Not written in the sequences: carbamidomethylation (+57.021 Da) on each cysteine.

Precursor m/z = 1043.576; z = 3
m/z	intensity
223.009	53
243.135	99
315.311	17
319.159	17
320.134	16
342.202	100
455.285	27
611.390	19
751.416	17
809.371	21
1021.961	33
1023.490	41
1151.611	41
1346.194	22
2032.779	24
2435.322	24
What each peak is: y3 +DGK 319.159, y9 809.371, y11 +TI 1023.490, y12 +K 1151.611, b2 +IE 243.135, b3 +V 342.202, b4 +L 455.285
Proposed peptides: {"IEVLVADKLAKPIIDDIMKTISTGSASDGK": 0.60, "none of these": 0.40}
Precursor neutral mass: 3127.706 Da

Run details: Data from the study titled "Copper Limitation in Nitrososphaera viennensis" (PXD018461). organism=Nitrososphaera viennensis EN76. Recorded for this sample: strain: EN76; material: cells; treatment: copper limitation (TETA chelator); time: 13 days; extract: TRIzol protein extract. Digest: trypsin. Spectra were acquired on Q Exactive Plus. These are deconvoluted peaks, so an ion of higher charge, the precursor included, can appear at its 1+ m/z.